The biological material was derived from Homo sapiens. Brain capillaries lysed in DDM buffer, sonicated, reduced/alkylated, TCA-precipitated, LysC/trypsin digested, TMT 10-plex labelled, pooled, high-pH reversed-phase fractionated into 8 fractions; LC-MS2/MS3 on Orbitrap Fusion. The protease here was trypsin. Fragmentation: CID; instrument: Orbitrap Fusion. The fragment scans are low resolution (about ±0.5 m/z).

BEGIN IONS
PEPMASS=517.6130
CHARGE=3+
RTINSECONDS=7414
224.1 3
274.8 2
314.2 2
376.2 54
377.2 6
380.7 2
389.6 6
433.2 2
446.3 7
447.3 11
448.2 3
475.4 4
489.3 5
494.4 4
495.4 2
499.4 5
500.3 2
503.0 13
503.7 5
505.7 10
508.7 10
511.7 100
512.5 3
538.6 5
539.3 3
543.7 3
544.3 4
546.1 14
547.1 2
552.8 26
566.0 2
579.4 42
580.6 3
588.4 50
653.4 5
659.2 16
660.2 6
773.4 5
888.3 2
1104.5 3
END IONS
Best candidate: FGDLLNIDDTAK(+229.16)
Posterior probability: 0.99
Alternative assignments: none found
Elemental formula: C66[13C]4H112N15[15N]O23 | Mass error: -1.2 ppm | Share of listed intensity explained: 77% | Cleavages seen: 7 of 11 | Neutral mass: 1549.817 Da
What each peak is: [(224.1, "y2^2"), (376.2, "y1"), (377.2, "y1 13C"), (389.6, "y5^2"), (433.2, "b4"), (446.3, "y6^2"), (447.3, "y2"), (448.2, "y2 13C"), (503.0, "y7^2"), (511.7, "parent-18^3"), (546.1, "b5"), (547.1, "b5 13C"), (552.8, "b10^2"), (579.4, "b11-18^2"), (588.4, "b11^2"), (773.4, "b7"), (888.3, "b8"), (1104.5, "b10")]